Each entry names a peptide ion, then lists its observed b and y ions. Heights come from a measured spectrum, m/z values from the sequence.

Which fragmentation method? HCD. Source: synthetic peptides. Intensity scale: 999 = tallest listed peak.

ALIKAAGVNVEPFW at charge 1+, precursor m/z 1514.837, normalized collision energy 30
185.13 390 b2
205.10 122 y1
298.21 338 b3
352.17 390 y2
426.31 224 b4
449.22 999 y3
497.34 814 b5
568.38 815 b6
625.40 406 b7
724.47 775 b8
838.51 381 b9
937.58 377 b10
1066.63 700 b11

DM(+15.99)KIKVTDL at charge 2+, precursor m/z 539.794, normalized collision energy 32
132.10 511 y1
247.13 737 y2
263.07 446 b2
348.18 223 y3
366.21 60 b6++
391.16 173 b3
408.76 216 y7++
416.73 328 b7++
447.24 96 y4
474.25 478 b8++
482.28 785 y8++
504.25 390 b4
575.34 759 y5
632.34 136 b5
688.42 781 y6
731.41 281 b6
816.52 999 y7
832.46 194 b7
947.49 138 b8

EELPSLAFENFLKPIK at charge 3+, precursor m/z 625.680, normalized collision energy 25
147.11 26 y1
259.09 170 b2
357.25 31 y3
372.18 32 b3
430.27 40 y7++
485.34 17 y4
494.79 14 y8++
568.33 55 y9++
603.85 128 y10++
660.39 60 y11++
703.91 110 y12++
752.43 999 y13++
808.97 138 y14++
873.50 26 y15++
988.58 18 y8

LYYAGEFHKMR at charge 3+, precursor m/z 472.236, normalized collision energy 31
175.12 203 y1
277.15 209 b2
286.16 146 y4++
306.16 213 y2
359.69 206 y5++
424.22 63 y6++
434.25 310 y3
440.22 12 b3
452.73 545 y7++
488.25 999 y8++
569.78 932 y9++
571.31 417 y4
651.31 204 y10++
718.38 453 y5
847.42 126 y6
904.45 708 y7
975.48 517 y8
1138.55 48 y9

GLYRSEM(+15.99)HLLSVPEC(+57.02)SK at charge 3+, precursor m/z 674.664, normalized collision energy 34
147.11 61 y1
171.11 26 b2
234.14 77 y2
310.64 17 y5++
394.18 256 y3
427.20 17 b7++
490.28 20 b4
495.73 512 b8++
523.22 49 y4
552.27 257 b9++
577.31 47 b5
585.30 18 y10++
608.81 97 b10++
620.27 999 y5
652.33 72 b11++
701.86 7 b12++
706.35 160 b6
719.34 107 y6
750.39 6 b13++
806.37 223 y7
853.39 290 b7
919.46 283 y8
926.44 104 y15++
990.45 144 b8
1032.54 55 y9
1103.53 12 b9
1402.71 11 b12

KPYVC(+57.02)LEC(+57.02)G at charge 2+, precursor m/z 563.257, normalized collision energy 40
226.15 225 b2
236.07 999 y2
244.65 7 b4++
324.66 37 b5++
365.11 19 y3
389.22 210 b3
488.29 394 b4
648.32 403 b5
761.40 260 b6
890.44 181 b7